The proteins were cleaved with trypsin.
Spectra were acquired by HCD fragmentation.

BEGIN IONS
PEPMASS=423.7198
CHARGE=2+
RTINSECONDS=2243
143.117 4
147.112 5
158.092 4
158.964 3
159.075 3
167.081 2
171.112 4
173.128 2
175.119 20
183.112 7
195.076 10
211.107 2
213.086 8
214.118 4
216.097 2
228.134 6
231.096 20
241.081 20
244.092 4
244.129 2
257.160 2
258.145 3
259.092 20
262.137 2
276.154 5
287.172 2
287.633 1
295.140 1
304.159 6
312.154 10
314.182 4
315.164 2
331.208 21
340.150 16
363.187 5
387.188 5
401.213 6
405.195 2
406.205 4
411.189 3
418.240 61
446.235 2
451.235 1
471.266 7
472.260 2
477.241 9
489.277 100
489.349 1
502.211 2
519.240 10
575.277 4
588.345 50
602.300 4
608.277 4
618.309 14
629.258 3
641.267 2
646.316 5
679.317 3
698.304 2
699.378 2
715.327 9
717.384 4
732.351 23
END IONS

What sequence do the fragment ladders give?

Since the precursor at m/z 423.7198 has charge 2+, its neutral mass is 845.425 Da.

y ions: C-terminus first, starting mass water plus a proton (19.018):
y1 175.119: +156.101 = R
y? 331.208: +156.089 = a gap consistent with R, or G + V
y? 418.240: +87.032 = S
y? 489.277: +71.037 = A
y? 588.345: +99.068 = V
y? 717.384: +129.039 = E
Last y -> MH+ (whole peptide): 129.05 = E

What the steps support is EEVAS[156.089]R; they leave the rest open.

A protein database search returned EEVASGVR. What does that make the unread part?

156.089: GV, 156.090 by calculation
Its calculated mass is 845.424 Da, and the precursor gives 845.425.

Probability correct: 0.99
Assignments:
- 143.117: VA-28 internal
- 158.092: y1-17
- 159.075: AS internal
- 171.112: VA internal
- 175.119: y1
- 216.097: ASG internal
- 231.096: a2
- 241.081: b2-18
- 244.129: SGV internal
- 257.160: y2-17
- 258.145: VAS internal
- 259.092: b2
- 314.182: y3-17
- 315.164: VASG internal
- 331.208: y3
- 340.150: b3-18
- 387.188: EVAS internal
- 401.213: y4-17
- 411.189: b4-18
- 418.240: y4
- 471.266: y5-18
- 489.277: y5
- 588.345: y6
- 699.378: y7-18
- 717.384: y7
Probable co-eluting peptide: AEHAAQALASGSR (3+), giving y4 406.205, y5 477.241, b6 608.277, b7 679.317